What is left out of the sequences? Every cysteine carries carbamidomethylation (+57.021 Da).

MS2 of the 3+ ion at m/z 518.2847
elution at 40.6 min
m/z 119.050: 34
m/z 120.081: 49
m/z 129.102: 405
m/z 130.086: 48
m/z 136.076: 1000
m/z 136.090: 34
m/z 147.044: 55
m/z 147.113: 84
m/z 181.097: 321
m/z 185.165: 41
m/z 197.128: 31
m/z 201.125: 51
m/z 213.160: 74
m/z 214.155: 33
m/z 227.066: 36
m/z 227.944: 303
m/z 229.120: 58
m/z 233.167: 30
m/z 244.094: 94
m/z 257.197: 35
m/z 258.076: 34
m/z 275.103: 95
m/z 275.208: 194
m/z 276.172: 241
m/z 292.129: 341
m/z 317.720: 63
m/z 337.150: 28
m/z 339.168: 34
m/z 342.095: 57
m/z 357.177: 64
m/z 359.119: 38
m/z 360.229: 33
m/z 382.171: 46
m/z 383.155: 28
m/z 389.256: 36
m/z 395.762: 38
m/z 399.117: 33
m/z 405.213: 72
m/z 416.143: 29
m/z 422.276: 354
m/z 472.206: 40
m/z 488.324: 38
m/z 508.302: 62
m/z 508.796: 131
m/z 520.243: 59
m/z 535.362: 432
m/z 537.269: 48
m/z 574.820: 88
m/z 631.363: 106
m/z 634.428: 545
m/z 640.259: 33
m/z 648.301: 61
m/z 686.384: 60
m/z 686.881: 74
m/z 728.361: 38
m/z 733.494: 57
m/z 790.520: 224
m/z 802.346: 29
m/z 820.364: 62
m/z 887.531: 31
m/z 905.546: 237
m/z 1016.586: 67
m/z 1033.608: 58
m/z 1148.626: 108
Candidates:
1. YQLDQDGVVLFKK (99%)
Modified residues: none; Elemental formula: C72H113N17O21; Precursor mass error: +1.7 ppm; Bonds covered: 11 of 12; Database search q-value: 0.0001; Source protein: Protein disulfide-isomerase (P4HB, G5BJ77); Location: 198-210; Observed mass: 1551.832 Da
What each peak is:
mz,ion
120.081,imm F
129.102,y1-H2O
130.086,y1-NH3
136.076,imm Y
147.113,y1
185.165,VL-CO internal
201.125,LD-CO internal
213.160,VL internal
229.120,LD internal
244.094,DQ internal
257.197,y2-H2O
275.103,b2-NH3
275.208,y2
276.172,FK internal
292.129,b2
317.720,y5++
357.177,QLD internal
359.119,DQD internal
360.229,VLF internal
389.256,LFK internal
395.762,y7++
405.213,b3
416.143,DQDG internal
422.276,y3
472.206,LDQD internal
488.324,VLFK internal
508.302,y9-H2O++
508.796,y9-NH3++
520.243,b4
535.362,y4
574.820,y10++
631.363,y11++
634.428,y5
648.301,b5
686.384,y12-H2O++
686.881,y12-NH3++
733.494,y6
790.520,y7
802.346,b7-H2O
887.531,y8-H2O
905.546,y8
1016.586,y9-NH3
1033.608,y9
1148.626,y10

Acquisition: Species listed for the study: Mus musculus and Heterocephalus glaber. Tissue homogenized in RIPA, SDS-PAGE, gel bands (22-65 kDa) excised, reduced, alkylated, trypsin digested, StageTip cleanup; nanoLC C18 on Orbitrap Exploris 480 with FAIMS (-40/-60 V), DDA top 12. The sample: extract: in-gel tryptic digest. Digestion was done with trypsin. Instrument and fragmentation method: Orbitrap Exploris 480, HCD.